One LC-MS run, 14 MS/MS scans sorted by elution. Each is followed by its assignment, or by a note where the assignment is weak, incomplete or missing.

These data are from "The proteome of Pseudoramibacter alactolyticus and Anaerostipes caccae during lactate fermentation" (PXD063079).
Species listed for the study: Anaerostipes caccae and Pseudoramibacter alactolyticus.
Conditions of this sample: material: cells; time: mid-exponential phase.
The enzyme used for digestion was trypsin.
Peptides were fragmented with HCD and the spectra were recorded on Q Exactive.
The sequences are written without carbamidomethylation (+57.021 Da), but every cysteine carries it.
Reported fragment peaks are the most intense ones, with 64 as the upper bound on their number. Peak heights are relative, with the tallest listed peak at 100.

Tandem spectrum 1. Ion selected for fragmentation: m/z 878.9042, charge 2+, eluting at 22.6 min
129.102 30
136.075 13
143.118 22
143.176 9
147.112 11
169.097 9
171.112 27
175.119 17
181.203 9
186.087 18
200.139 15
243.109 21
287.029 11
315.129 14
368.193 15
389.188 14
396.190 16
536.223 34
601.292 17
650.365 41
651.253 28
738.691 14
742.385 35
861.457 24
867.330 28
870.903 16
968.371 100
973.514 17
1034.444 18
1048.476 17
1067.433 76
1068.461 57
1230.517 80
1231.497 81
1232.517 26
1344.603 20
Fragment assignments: {"175.119": "y1", "536.223": "y5", "651.253": "y6", "867.330": "y8", "968.371": "y9", "1067.433": "y10", "1230.517": "y11", "171.112": "b2", "396.190": "b5-NH3", "143.118": "a2", "243.109": "int AGN", "136.075": "Imm-Y"}
Interpretation: AVAGNLYVTTDDGSCGR via the M+1 peak [very high, 98%]
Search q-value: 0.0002
Protein match: Ferredoxin--NADP+ reductase, subunit alpha (HMP0721_2092, E6MJA7)
Taxon: Pseudoramibacter alactolyticus

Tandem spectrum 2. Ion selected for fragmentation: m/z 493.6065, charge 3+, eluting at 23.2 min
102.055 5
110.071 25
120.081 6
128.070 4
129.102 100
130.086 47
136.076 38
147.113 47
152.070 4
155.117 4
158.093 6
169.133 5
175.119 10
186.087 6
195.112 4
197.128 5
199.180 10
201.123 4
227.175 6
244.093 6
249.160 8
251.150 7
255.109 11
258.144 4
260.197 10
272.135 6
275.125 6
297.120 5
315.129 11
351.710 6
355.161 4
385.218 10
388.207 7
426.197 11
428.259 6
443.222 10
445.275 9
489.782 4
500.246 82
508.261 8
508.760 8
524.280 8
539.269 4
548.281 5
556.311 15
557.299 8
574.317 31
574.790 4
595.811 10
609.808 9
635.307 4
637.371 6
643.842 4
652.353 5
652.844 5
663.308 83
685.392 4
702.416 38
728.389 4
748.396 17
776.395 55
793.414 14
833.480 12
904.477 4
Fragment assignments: {"147.113": "y1", "260.197": "y2", "445.275": "y4", "574.317": "y5", "702.416": "y6", "351.710": "y6 2+", "489.782": "y8 2+", "272.135": "b2", "385.218": "b3", "500.246": "b4", "663.308": "b5", "776.395": "b6", "904.477": "b7", "609.808": "b10 2+", "129.102": "y1-H2O", "130.086": "y1-NH3", "556.311": "y5-H2O", "685.392": "y6-NH3", "255.109": "b2-NH3", "508.261": "b8-H2O 2+", "508.760": "b8-NH3 2+", "748.396": "a6", "158.093": "int NA-CO", "186.087": "int NA", "244.093": "int EN", "258.144": "int KE", "297.120": "int ENA-H2O", "315.129": "int ENA", "443.222": "int KENA", "548.281": "int RLDY", "102.055": "Imm-E", "136.076": "Imm-Y"}
Interpretation: DRLDYIKENALK via the M+1 peak [very high, 99%]
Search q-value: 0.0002
Protein match: FAD dependent oxidoreductase (HMP0721_2298, E6MJW3)
Taxon: Pseudoramibacter alactolyticus

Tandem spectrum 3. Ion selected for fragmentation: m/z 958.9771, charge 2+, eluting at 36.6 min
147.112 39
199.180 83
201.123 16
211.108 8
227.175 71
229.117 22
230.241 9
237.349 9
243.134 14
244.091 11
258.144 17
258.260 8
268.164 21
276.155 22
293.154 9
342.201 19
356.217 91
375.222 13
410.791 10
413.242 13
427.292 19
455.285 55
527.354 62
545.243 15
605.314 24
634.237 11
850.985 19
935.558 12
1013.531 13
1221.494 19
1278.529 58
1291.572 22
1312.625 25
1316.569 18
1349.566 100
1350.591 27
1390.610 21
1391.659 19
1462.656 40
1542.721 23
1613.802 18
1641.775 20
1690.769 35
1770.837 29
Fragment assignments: {"147.112": "y1", "276.155": "y2", "375.222": "y3", "605.314": "y5", "1278.529": "y11", "1349.566": "y12", "1462.656": "y13", "1690.769": "y15", "227.175": "b2", "356.217": "b3", "455.285": "b4", "1312.625": "b12", "1542.721": "b14", "1641.775": "b15", "1770.837": "b16", "258.144": "y2-H2O", "199.180": "a2", "427.292": "a4", "1613.802": "a15", "201.123": "int TV", "211.108": "int EV-H2O", "229.117": "int EV", "243.134": "int IE", "342.201": "int IEV"}
Interpretation: LIEVIAGYNTTDETVEK with a sodium ion in place of a proton (+21.982 Da) (unlocalised) [high, 90%]
Protein match: 3-hydroxybutyryl-CoA dehydrogenase (HMP0721_1665, E6MHW0)
Taxon: Pseudoramibacter alactolyticus

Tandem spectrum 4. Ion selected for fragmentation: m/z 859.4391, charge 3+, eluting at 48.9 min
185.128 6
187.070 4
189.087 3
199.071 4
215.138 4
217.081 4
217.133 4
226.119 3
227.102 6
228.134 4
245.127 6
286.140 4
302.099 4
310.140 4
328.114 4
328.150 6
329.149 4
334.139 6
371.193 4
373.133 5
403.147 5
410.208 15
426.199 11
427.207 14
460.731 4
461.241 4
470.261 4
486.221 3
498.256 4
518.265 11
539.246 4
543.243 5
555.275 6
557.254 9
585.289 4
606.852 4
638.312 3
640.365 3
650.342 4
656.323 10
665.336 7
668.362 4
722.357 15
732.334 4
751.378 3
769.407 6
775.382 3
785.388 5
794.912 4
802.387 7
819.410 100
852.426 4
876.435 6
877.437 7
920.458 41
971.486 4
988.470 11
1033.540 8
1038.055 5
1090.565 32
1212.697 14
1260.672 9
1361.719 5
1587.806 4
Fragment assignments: {"461.241": "y4", "518.265": "y5", "665.336": "y6", "722.357": "y7", "819.410": "y8", "410.208": "y8 2+", "920.458": "y9", "460.731": "y9 2+", "1033.540": "y10", "1090.565": "y11", "1260.672": "y13", "1361.719": "y14", "1587.806": "y16", "185.128": "b2", "371.193": "b4", "486.221": "b5", "557.254": "b6", "656.323": "b7", "988.470": "b10", "802.387": "y8-NH3", "539.246": "b6-H2O", "638.312": "b7-H2O", "785.388": "b8-H2O", "187.070": "int AD", "215.138": "int IT", "226.119": "int QP", "227.102": "int PE", "228.134": "int GLG", "286.140": "int N[+0.9840]AV", "302.099": "int ADN[+0.9840]", "310.140": "int PET-H2O", "328.150": "int PET", "373.133": "int AADN[+0.9840]", "498.256": "int PETGL", "555.275": "int PETGLG"}
Interpretation: LAADN[+0.9840]AVFGQPETGLGITPGFGGTQR via the M+1 peak [high, 90%]
Protein match: short-chain-enoyl-CoA hydratase (crt, E6MHW1)
Taxon: Pseudoramibacter alactolyticus

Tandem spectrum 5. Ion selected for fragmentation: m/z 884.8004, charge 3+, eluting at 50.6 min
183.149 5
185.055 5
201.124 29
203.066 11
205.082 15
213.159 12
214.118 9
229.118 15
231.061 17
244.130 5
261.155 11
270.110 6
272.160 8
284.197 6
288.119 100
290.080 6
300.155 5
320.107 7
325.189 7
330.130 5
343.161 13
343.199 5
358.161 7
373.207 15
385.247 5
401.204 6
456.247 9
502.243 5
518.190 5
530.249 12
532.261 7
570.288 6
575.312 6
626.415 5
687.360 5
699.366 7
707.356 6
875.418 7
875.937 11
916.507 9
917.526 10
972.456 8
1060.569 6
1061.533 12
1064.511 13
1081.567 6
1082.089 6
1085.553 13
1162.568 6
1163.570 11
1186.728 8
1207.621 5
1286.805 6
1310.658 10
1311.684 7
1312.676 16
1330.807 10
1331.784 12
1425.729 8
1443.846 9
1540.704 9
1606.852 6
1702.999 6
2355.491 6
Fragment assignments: {"205.082": "y2", "320.107": "y3", "532.261": "y5", "916.507": "y9", "288.119": "b3", "401.204": "b4", "530.249": "b5", "270.110": "b3-H2O", "373.207": "a4", "272.160": "int TAV", "284.197": "int AVI", "300.155": "int ADI", "330.130": "int VDD", "358.161": "int DIE", "385.247": "int LTAV", "518.190": "int DIEC"}
Interpretation: TADIECVGTVGVHGPIKLTAVIVDDA via the M+2 peak [high, 90%]
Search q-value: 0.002
Protein match: LUD domain-containing protein (HMP0721_2472, E6MKD6)
Taxon: Pseudoramibacter alactolyticus

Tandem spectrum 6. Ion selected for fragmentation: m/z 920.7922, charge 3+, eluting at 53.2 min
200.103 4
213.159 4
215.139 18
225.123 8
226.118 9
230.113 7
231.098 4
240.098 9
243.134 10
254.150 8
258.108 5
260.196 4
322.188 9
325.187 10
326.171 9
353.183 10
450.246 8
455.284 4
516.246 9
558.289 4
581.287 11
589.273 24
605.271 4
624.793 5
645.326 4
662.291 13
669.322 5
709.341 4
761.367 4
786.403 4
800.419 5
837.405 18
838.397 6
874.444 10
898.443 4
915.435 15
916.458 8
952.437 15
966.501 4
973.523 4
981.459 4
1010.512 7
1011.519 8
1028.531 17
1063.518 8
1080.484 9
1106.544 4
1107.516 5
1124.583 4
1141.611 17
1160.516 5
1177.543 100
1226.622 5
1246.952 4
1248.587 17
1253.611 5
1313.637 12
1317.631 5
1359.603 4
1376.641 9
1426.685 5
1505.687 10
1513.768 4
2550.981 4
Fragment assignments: {"322.188": "y2", "450.246": "y3", "581.287": "y4", "709.341": "y5", "837.405": "y6", "952.437": "y7", "1080.484": "y8", "1177.543": "y9", "589.273": "y9 2+", "1248.587": "y10", "624.793": "y10 2+", "1376.641": "y11", "1505.687": "y12", "243.134": "b2", "800.419": "b7", "915.435": "b8", "1028.531": "b9", "1141.611": "b10", "1160.516": "y9-NH3", "1359.603": "y11-NH3", "225.123": "b2-H2O", "326.171": "b3-H2O", "669.322": "b6-H2O", "1010.512": "b9-H2O", "1124.583": "b10-NH3", "215.139": "a2", "200.103": "int QA", "226.118": "int PQ", "230.113": "int TQ", "240.098": "int EQ-H2O", "258.108": "int EQ", "455.284": "int LDLL", "1011.519": "b9-H2O M+1"}
Interpretation: EITQSQLDLLIEQAPQDQQMQFR via the M+1 peak [very high, 99%]
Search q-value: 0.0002
Protein match: PPIC-type PPIASE domain protein (HMP0721_0640, E6MF57)
Taxon: Pseudoramibacter alactolyticus

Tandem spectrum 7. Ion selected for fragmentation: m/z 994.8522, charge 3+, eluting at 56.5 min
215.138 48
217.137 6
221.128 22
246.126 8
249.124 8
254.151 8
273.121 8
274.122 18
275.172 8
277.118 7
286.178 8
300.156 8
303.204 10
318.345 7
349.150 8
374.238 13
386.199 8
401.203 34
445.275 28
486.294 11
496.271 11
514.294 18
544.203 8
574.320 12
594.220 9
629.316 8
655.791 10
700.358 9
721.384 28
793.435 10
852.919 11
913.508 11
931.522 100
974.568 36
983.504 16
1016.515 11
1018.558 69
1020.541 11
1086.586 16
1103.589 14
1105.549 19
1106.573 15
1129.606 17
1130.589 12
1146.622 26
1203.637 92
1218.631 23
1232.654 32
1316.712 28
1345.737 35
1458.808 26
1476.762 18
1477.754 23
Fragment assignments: {"303.204": "y3", "374.238": "y4", "445.275": "y5", "574.320": "y6", "721.384": "y7", "931.522": "y9", "1018.558": "y10", "1146.622": "y11", "1203.637": "y12", "1316.712": "y13", "1476.762": "y14", "215.138": "b2", "286.178": "b3", "401.203": "b4", "514.294": "b5", "1105.549": "b10", "1218.631": "b11", "913.508": "y9-H2O", "1129.606": "y11-NH3", "1016.515": "y20-NH3 2+", "496.271": "b5-H2O", "486.294": "a5", "246.126": "int LC-CO", "249.124": "int FE-CO", "273.121": "int GQS", "274.122": "int LC", "277.118": "int FE", "300.156": "int IAD", "1477.754": "y14 M+1"}
Interpretation: TIADIYQKDGISSLCLGQSPLFEAAGVK via the M+1 peak [very high, 99%]
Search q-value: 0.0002
Protein match: LUD domain-containing protein (HMP0721_2472, E6MKD6)
Taxon: Pseudoramibacter alactolyticus

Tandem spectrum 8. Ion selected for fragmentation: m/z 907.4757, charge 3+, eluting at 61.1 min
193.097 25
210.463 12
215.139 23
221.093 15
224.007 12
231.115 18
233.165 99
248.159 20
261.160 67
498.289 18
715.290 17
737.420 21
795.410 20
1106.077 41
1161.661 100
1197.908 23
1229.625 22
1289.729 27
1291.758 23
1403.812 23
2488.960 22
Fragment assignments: {"248.159": "y2", "1161.661": "y10", "1289.729": "y11", "1229.625": "y21 2+", "261.160": "b2", "233.165": "a2", "215.139": "int IT"}
Interpretation: IFFTAEYDEEALKPLYQIGEITK via the M+2 peak [low, 60%]

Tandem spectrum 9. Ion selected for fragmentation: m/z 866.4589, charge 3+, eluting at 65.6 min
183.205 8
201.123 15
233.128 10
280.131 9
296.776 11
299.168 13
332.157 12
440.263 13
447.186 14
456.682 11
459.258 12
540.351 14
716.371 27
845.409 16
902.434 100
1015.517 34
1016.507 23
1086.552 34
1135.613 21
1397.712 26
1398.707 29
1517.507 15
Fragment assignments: {"716.371": "y7", "845.409": "y8", "902.434": "y9", "1015.517": "y10", "1086.552": "y11", "540.351": "b5", "1135.613": "b10", "1397.712": "b12", "1398.707": "b12 M+1"}
Interpretation: KLAVQYFDGLFDIAIGENEAAGVR via the M+1 peak [high, 90%]
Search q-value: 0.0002
Protein match: Putative phosphoglycolate phosphatase, bacterial (HMP0721_0648, E6MF65)
Taxon: Pseudoramibacter alactolyticus

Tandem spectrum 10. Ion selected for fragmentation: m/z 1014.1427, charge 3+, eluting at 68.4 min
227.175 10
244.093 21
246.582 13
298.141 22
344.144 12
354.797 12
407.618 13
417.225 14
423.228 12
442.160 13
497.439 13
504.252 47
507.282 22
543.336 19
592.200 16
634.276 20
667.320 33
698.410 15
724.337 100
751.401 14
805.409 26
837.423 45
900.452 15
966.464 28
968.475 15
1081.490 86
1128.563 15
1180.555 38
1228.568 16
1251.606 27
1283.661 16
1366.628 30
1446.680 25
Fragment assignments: {"417.225": "y3", "504.252": "y4", "667.320": "y5", "724.337": "y6", "837.423": "y7", "966.464": "y8", "1081.490": "y9", "1180.555": "y10", "1251.606": "y11", "1366.628": "y12", "1446.680": "b12", "298.141": "b3-H2O", "244.093": "int QD", "344.144": "int VDE", "442.160": "int YYD"}
Interpretation: DTVYYDKELVGYVQDAVDELGYSNQR via the M+1 peak [moderate, 65%]; else DTVYYDKELVGYVQ[+0.9840]DAVDELGYSNQR [very low, 25%]
Protein match: Amidase, hydantoinase/carbamoylase family (HMP0721_0285, E6ME52)
Taxon: Pseudoramibacter alactolyticus

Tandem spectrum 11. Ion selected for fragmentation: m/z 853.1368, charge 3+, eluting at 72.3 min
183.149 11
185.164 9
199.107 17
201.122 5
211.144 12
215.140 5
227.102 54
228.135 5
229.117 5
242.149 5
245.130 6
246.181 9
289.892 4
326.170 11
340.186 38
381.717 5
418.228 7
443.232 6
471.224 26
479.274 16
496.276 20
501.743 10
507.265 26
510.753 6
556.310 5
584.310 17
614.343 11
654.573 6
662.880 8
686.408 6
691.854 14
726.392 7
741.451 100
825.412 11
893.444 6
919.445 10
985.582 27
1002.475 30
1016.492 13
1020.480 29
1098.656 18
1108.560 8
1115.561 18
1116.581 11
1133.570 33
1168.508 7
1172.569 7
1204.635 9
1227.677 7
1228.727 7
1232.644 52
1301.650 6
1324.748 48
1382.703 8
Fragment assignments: {"246.181": "y2", "418.228": "y4", "741.451": "y7", "985.582": "y9", "1098.656": "y10", "614.343": "y11 2+", "1324.748": "y12", "662.880": "y12 2+", "228.135": "b2", "507.265": "b5", "919.445": "b8", "1020.480": "b9", "510.753": "b9 2+", "1133.570": "b10", "1232.644": "b11", "245.130": "b5-H2O 2+", "1002.475": "b9-H2O", "501.743": "b9-H2O 2+", "1115.561": "b10-H2O", "479.274": "a5", "183.149": "int IP-CO", "199.107": "int PE-CO", "211.144": "int IP", "215.140": "int TI", "227.102": "int PE", "326.170": "int VPE", "340.186": "int PEI", "471.224": "int PEIM", "496.276": "int PLIGD", "584.310": "int PEIMI"}
Interpretation: VQAAHPEWTIVPEIMIPLIGDVK via the M+1 peak [very high, 99%]
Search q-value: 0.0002
Protein match: Pyruvate, phosphate dikinase (ppdK, E6MEY3)
Taxon: Pseudoramibacter alactolyticus

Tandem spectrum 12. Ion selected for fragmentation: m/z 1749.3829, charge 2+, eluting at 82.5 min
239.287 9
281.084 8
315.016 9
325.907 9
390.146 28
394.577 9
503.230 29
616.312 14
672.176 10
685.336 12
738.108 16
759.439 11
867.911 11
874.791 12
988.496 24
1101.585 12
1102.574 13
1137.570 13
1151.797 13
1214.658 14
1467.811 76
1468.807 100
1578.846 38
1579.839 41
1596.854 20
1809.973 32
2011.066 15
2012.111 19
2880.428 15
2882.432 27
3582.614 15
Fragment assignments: {"759.439": "y7", "988.496": "y9", "1101.585": "y10", "1214.658": "y11", "1467.811": "y14", "1809.973": "y17", "2880.428": "y26", "390.146": "b3", "503.230": "b4", "616.312": "b5", "1578.846": "y15-NH3", "685.336": "b6-H2O", "1468.807": "y14 M+1", "1579.839": "y15-NH3 M+1"}
Interpretation: M[+15.9949]NQIISYDLDNYTVTIQPGVLLNDLAEDALK via the M+2 peak [high, 85%]
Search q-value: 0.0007
Protein match: Putative glycolate oxidase, subunit GlcD (HMP0721_1530, E6MHP5)
Taxon: Pseudoramibacter alactolyticus

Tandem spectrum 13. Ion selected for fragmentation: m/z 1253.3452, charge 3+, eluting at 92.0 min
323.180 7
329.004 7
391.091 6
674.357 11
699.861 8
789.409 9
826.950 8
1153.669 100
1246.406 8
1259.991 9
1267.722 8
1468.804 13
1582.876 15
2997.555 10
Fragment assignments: {"674.357": "y6", "1153.669": "y11", "1468.804": "y14"}
Interpretation: VGVCLATSGPGATNLITGIASAYLDSIPVVAITGQVNR via the M+2 peak [low, 60%]

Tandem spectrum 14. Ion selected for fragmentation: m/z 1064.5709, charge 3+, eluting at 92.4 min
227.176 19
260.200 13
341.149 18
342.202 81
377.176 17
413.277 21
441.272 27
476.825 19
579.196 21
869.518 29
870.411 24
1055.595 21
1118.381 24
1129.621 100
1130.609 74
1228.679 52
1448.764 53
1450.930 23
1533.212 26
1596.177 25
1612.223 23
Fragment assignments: {"260.200": "y2", "1129.621": "y10", "1228.679": "y11", "1448.764": "y13", "227.176": "b2", "342.202": "b3", "441.272": "b4", "869.518": "b8", "1055.595": "b10", "413.277": "a4"}
Interpretation: ILDVPFAIADATTLTEAGYVGEDVENILLK via the M+1 peak [high, 90%]
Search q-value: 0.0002
Protein match: ATP-dependent Clp protease ATP-binding subunit ClpX (clpX, E6MEH1)
Taxon: Pseudoramibacter alactolyticus